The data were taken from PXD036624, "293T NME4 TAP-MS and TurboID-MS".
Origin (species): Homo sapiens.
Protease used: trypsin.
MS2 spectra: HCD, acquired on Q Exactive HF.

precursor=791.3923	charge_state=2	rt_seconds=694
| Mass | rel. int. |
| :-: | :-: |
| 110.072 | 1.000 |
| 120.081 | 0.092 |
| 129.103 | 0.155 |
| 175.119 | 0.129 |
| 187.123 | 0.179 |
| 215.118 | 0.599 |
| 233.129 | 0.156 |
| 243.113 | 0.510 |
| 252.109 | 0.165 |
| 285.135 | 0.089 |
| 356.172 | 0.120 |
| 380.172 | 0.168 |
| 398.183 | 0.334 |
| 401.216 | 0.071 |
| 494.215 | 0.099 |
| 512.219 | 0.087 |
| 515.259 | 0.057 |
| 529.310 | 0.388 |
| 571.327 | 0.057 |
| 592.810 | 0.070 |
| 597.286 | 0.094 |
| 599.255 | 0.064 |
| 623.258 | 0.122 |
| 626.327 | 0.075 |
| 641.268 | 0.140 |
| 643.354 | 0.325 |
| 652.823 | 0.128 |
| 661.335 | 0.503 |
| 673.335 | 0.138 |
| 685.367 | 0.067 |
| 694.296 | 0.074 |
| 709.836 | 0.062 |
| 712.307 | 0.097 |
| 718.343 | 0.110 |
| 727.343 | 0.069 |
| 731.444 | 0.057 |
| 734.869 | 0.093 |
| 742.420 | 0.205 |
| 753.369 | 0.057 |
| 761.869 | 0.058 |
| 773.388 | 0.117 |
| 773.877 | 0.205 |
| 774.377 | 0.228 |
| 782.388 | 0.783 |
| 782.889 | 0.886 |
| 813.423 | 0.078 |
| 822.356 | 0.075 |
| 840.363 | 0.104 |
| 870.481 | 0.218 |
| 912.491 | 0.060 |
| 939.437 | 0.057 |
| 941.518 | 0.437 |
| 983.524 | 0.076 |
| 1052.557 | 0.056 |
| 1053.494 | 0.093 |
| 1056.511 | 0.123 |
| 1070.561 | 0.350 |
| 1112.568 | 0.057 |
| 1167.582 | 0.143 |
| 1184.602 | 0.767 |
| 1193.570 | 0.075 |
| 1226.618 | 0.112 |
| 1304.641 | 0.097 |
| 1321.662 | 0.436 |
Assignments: imm(H) at 110.072, precursor-H2O++ M+1 at 782.889, precursor-H2O++ at 782.388, y10 at 1184.602, b2-H2O at 243.113, y11++ at 661.335, y8 at 941.518, y11 at 1321.662, y4 at 529.310, y9 at 1070.561, b3 at 398.183, y5 at 643.354, y7 at 870.481, y6 at 742.420, b3-H2O at 380.172, internal-HN at 252.109, a2 at 233.129, y1-H2O at 129.103, y10-NH3 at 1167.582, b5 at 641.268, y11-NH3++ at 652.823, b5-H2O at 623.258, b12++ at 718.343, b7 at 840.363, b4-H2O at 494.215, b6 at 712.307, y11-NH3 at 1304.641, y12++ at 734.869, imm(F) at 120.081, internal-FH at 285.135, b7-H2O at 822.356, y5-NH3 at 626.327, b6-H2O at 694.296, y10++ at 592.810, b8 at 939.437, y9-H2O at 1052.557
Match: [+42.0106]-AFHNEAQVNPERK
Confidence: 80%
Close rivals: nothing close
Measured neutral mass: 1580.770 Da